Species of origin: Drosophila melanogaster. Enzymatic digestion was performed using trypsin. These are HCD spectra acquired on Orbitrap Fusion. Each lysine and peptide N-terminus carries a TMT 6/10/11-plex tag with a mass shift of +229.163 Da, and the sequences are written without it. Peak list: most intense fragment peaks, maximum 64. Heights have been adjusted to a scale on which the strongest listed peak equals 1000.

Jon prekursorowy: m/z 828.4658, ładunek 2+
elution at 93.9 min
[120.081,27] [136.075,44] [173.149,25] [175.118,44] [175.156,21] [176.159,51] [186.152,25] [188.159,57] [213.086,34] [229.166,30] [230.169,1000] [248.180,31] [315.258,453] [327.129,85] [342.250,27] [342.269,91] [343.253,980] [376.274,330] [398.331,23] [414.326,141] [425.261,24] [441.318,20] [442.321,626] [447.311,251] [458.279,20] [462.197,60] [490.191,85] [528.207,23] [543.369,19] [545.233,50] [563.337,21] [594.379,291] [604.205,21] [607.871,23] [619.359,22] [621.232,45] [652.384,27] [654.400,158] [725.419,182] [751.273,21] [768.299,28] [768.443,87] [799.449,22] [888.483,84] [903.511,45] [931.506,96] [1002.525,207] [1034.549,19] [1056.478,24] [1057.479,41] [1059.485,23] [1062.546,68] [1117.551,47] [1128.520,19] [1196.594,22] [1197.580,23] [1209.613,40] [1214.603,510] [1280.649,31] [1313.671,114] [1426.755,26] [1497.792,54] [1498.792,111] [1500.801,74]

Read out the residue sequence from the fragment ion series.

A neutral mass of 1654.917 Da follows from the precursor at m/z 828.4658 with charge 2+.

y-ion series, C-terminus onward, starting at 19.018 (water plus a proton):
y1 376.274: +357.256 = K(+229.16)
y2 447.311: +71.037 = A
y3 594.379: +147.068 = F
y4 725.419: +131.040 = M
y5 888.483: +163.064 = Y
y6 1002.525: +114.042 = N
y7 1117.551: +115.026 = D
y8 1214.603: +97.052 = P
y9 1313.671: +99.068 = V
Gap from the last y ion to MH+: 342.25 = L/I with the terminal +229.16

The b ladder begins at 1.007 (a proton) and is read from the N-terminus:
b1 343.253: +342.246 = L/I with the terminal +229.16
b2 442.321: +99.068 = V
b4 654.400: +212.079 = possibly D + P
b5 768.443: +114.043 = N
b6 931.506: +163.063 = Y
b7 1062.546: +131.040 = M
b8 1209.613: +147.067 = F
b9 1280.649: +71.036 = A
What remains between the final b ion and the whole peptide (MH+, less water)? 357.26 = K(+229.16)

IVPDNYMFAK, calculated mass 1654.916 Da, is the peptide that was matched. The mass differences alone cannot distinguish L from I.

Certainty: secure
Annotated peaks:
120.08	imm(F)
136.08	imm(Y)
213.09	internal-PD
230.17	cleaved tag
315.26	a1
327.13	internal-PDN
343.25	b1
376.27	y1
414.33	a2
442.32	b2
447.31	y2
490.19	internal-PDNY
594.38	y3
621.23	internal-PDNYM
654.40	b4
725.42	y4
768.30	internal-PDNYMF
768.44	b5
888.48	y5
903.51	a6
931.51	b6
1002.53	y6
1034.55	a7
1062.55	b7
1117.55	y7
1196.59	y8-H2O
1197.58	y8-NH3
1209.61	b8
1214.60	y8
1280.65	b9
1313.67	y9